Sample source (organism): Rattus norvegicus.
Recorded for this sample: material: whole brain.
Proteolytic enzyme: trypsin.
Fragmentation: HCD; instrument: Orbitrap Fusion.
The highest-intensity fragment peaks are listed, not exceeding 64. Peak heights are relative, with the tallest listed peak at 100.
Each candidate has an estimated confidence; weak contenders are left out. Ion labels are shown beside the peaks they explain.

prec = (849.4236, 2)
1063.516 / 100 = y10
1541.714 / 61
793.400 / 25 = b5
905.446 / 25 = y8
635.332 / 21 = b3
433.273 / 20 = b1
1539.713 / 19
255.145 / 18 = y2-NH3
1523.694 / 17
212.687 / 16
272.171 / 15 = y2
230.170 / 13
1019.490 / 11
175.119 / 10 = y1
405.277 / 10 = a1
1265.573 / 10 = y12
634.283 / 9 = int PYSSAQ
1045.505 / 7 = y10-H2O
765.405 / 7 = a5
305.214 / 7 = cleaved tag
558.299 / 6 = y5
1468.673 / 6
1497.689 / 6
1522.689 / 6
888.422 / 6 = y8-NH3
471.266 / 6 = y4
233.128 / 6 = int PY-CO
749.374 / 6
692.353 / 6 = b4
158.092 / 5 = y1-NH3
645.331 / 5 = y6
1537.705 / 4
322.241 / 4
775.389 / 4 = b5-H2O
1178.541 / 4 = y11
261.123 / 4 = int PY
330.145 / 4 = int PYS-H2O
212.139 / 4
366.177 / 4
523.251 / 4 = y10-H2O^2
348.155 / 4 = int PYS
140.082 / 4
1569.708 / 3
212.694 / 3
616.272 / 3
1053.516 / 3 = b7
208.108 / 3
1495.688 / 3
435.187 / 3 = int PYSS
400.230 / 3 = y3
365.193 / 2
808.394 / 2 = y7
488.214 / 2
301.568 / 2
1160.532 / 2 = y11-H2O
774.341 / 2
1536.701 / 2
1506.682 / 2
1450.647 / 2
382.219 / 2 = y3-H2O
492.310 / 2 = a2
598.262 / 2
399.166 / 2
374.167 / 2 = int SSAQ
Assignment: (tmtpro)-QSDGTPYSSAQPR
Match confidence: firm
PTMs: a TMTpro tag on the N-terminus
Chemical formula: C65[13C]7H113N19[15N]2O26
Precursor error: -0.9 ppm
Matched intensity: 63%
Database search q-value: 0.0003
Protein match: G protein-regulated inducer of neurite outgrowth 1 (Gprin1, A0A8I6AJM0)
Organism: Rattus norvegicus
Order taken from the database: none